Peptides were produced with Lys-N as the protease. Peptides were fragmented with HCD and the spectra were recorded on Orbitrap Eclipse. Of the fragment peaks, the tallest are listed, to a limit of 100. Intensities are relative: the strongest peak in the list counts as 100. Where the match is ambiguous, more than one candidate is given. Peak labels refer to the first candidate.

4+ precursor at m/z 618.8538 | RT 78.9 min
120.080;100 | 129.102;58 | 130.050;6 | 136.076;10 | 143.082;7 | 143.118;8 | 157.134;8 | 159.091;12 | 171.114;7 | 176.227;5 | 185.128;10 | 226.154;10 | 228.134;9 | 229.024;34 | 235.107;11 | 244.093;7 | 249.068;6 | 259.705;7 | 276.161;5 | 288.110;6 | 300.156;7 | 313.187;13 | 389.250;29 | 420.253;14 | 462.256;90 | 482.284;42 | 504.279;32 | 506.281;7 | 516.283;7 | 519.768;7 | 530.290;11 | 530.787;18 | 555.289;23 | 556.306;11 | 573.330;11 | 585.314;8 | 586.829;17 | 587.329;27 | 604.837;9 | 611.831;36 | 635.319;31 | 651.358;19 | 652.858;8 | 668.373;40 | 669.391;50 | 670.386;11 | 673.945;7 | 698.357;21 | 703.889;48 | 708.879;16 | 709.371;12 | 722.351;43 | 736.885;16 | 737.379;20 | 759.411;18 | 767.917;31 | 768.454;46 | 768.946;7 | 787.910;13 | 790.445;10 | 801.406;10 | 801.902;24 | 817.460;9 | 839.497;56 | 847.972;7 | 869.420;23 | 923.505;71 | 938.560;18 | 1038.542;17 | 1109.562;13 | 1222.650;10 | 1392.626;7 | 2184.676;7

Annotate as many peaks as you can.
157.134 int AI-CO, 171.114 y2-H2O, 185.128 int AI, 226.154 int PK, 228.134 int IN, 244.093 int NE, 300.156 int IAD, 313.187 int QAI, 420.253 b8(2+), 462.256 y8(2+), 482.284 y4, 519.768 y9(2+), 555.289 y10(2+), 556.306 b5, 586.829 y22(4+), 611.831 y11(2+), 668.373 y12(2+), 669.391 b6, 698.357 y6, 703.889 y13(2+), 759.411 y14-NH3(2+), 767.917 y14(2+), 768.454 b7, 817.460 y15(2+), 839.497 b8, 923.505 y8, 938.560 b9, 1038.542 y9, 1109.562 y10, 1222.650 y11

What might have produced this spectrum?
KINEAIVAVQAIIADPKTDHRLG, 99%
Likely also present: KC[Carbamidomethyl]SVIRDSLLQDGEFSMDLRT, 4+, precursor 618.31. Ions: 389.250 y3, 504.279 y4, 635.319 y5, 722.351 y6, 869.420 y7